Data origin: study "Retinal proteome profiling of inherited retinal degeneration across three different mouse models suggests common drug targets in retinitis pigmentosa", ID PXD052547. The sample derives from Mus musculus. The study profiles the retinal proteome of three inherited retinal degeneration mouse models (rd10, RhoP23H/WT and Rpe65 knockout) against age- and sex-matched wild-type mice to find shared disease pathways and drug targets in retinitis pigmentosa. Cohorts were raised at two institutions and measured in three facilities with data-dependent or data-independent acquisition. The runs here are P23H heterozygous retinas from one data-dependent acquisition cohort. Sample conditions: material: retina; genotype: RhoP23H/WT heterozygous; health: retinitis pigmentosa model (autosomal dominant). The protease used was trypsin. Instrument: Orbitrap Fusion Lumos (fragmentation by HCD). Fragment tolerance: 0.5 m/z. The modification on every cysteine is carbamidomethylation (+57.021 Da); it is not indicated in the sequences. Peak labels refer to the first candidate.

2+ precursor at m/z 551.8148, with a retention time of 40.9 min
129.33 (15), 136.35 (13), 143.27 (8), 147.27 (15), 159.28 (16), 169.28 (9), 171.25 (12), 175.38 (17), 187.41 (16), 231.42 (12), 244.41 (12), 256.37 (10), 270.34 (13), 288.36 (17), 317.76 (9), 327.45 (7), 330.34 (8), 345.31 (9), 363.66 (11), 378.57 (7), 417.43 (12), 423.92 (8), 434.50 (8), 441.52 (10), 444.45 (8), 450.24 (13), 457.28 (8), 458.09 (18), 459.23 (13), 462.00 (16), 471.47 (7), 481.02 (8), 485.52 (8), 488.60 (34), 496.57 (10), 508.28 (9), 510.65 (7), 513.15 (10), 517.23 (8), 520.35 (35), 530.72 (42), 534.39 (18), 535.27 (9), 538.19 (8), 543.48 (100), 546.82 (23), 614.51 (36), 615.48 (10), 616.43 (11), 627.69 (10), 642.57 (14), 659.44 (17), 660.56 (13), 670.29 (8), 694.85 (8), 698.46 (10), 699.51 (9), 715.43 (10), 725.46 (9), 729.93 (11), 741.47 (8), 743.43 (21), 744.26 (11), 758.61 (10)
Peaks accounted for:
- 175.38: y1
- 288.36: y2
- 417.43: y3
- 488.60: y4
- 659.44: y5
- 330.34: y5^2
- 758.61: y6
- 187.41: b2
- 345.31: b4
- 444.45: b5
- 270.34: y2-18
- 471.47: y4-17
- 741.47: y6-17
- 169.28: b2-18
- 256.37: b3-18
- 327.45: b4-18
- 159.28: a2
Sequence: VSSAVK[+43.0058]AELR
Est. probability: 90%
Other candidates: -
Chemical formula: C46H83N15O16; Mass error: +0.7 ppm; Matched intensity: 24%; Bonds covered: 7 of 9; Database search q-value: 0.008; Protein: Serine/threonine-protein phosphatase 2A 65 kDa regulatory subunit A alpha isoform (Ppp2r1a, Q76MZ3); Species: Mus musculus; Observed mass: 1101.615 Da; Stretches of unproven order: V1-S2, S3-A4